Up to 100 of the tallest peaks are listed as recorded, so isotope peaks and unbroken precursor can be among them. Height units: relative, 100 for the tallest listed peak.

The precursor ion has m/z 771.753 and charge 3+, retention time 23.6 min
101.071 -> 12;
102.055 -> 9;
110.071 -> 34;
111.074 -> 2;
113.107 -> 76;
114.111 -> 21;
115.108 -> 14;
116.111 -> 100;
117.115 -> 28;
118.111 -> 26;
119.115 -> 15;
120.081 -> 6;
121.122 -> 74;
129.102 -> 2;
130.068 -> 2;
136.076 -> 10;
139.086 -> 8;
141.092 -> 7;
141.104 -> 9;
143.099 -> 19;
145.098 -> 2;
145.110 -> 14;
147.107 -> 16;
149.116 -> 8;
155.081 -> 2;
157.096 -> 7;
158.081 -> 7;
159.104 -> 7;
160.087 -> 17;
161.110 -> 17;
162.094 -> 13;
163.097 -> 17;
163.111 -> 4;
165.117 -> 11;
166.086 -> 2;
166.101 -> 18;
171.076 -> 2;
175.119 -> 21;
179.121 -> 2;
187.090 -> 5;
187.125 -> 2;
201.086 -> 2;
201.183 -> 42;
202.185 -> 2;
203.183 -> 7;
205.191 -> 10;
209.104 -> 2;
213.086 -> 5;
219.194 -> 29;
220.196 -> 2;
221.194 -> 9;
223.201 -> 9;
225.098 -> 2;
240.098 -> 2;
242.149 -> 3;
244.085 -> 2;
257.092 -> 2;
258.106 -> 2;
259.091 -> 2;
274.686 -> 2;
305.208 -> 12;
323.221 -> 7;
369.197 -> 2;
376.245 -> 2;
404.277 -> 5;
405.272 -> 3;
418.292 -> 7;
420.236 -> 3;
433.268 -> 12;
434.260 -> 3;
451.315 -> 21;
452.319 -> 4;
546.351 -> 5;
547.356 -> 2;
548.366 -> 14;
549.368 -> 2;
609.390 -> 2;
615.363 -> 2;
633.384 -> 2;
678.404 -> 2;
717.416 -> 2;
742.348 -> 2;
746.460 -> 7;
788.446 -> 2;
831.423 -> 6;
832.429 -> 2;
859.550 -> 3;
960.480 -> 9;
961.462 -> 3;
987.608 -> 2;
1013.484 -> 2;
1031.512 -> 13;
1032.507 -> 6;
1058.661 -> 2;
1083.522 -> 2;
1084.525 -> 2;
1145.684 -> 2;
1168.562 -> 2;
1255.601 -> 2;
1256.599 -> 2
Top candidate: (+304.21)-QLSLLQASHAESEQALQR
Est. probability: 0.99
Modifications: an iTRAQ 8-plex tag on the N-terminus | Elemental formula: C91[13C]7H165N30[15N]O33 | Cleavages seen: 13 of 17 | Order not fixed by the main ion series: S12-E13, Q14-Q17
Fragment ions:
mz,ion
101.071,Q immonium
102.055,E immonium
110.071,H immonium
111.074,H immonium M+1
113.107,reporter ion
114.111,reporter ion
115.108,reporter ion
116.111,reporter ion
117.115,reporter ion
118.111,reporter ion
119.115,reporter ion
121.122,reporter ion
175.119,y1
405.272,a1
433.268,b1
546.351,b2
547.356,b2 M+1
615.363,y5
633.384,b3
746.460,b4
831.423,y7
832.429,y7 M+1
859.550,b5
960.480,y8
987.608,b6
1013.484,y9-H2O
1031.512,y9
1032.507,y9 M+1
1058.661,b7
1145.684,b8
1168.562,y10
1255.601,y11
1256.599,y11 M+1

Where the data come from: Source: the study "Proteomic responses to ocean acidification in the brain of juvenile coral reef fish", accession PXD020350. Species of origin: Acanthochromis polyacanthus. Sample conditions: material: whole brain; time: juvenile, 5 weeks old; extract: protein, tryptic peptides, SCX fractionated; mixed channels: control and elevated CO2 (short-term, long-term, inter-generational) for sensitive and tolerant parental phenotypes. The protease used was trypsin. The instrument used was Q Exactive HF.